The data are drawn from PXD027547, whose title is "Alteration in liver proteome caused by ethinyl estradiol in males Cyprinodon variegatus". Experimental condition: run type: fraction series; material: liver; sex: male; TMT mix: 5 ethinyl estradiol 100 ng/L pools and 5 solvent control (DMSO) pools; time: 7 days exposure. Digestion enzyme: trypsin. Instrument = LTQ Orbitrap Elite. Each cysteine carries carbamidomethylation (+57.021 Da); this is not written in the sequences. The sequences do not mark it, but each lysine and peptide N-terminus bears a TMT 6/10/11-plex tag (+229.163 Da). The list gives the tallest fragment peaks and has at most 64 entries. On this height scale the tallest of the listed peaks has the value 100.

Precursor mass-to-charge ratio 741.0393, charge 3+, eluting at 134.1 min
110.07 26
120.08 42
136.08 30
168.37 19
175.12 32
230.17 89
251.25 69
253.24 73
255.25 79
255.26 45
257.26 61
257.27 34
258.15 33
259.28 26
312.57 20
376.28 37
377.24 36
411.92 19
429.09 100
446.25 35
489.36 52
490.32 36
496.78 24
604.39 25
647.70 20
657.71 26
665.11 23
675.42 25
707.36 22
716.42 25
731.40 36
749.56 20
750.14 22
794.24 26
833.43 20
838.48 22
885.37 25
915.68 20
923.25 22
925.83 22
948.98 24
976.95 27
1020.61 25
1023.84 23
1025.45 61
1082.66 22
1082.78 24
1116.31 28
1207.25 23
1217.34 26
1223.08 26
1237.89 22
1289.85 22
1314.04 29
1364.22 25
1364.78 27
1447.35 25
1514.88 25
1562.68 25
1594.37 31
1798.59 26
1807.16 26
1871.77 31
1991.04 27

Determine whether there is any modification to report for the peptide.
None.

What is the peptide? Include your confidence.
1. DTFNTCGMVQYADIK	0.99

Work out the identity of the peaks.
120.08 imm F, 136.08 imm Y, 230.17 whole tag, 376.28 y1+, 446.25 b2+, 489.36 y2+, 604.39 y3+, 675.42 y4+, 707.36 b4+, 838.48 y5+, 1025.45 b7+